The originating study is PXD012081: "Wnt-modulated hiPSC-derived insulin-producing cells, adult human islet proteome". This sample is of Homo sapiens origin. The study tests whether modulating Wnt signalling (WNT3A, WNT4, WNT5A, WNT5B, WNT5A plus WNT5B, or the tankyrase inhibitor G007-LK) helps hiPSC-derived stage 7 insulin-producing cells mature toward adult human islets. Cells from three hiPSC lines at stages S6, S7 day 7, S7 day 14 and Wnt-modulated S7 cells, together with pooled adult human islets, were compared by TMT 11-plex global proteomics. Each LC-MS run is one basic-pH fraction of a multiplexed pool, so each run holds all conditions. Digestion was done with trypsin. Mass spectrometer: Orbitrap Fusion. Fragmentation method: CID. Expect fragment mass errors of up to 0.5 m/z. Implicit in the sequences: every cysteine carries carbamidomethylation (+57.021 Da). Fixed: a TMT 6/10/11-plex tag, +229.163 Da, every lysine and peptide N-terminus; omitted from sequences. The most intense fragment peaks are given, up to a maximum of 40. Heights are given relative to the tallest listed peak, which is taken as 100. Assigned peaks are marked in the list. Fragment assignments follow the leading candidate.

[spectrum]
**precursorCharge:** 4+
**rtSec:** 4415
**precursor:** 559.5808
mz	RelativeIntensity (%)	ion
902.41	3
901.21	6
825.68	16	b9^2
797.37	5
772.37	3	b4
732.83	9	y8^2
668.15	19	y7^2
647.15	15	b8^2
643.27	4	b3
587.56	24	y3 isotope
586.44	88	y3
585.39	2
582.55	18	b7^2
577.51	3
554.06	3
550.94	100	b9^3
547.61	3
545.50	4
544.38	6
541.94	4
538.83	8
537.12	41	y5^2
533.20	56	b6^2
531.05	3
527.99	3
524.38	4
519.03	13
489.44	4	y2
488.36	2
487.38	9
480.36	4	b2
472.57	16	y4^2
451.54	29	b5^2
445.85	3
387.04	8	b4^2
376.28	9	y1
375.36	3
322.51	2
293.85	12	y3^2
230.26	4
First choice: HLYEEYVEKPLK
Confidence: secure
PTMs: only the fixed ones
Chemical formula: C97[13C]12H170N19[15N]3O27
Monoisotopic mass: 2234.2919 Da
Precursor error: +1.0 ppm
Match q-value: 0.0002
Source protein: Bromodomain-containing protein 7 (BRD7, Q9NPI1)
Location: 13-24
Organism: Homo sapiens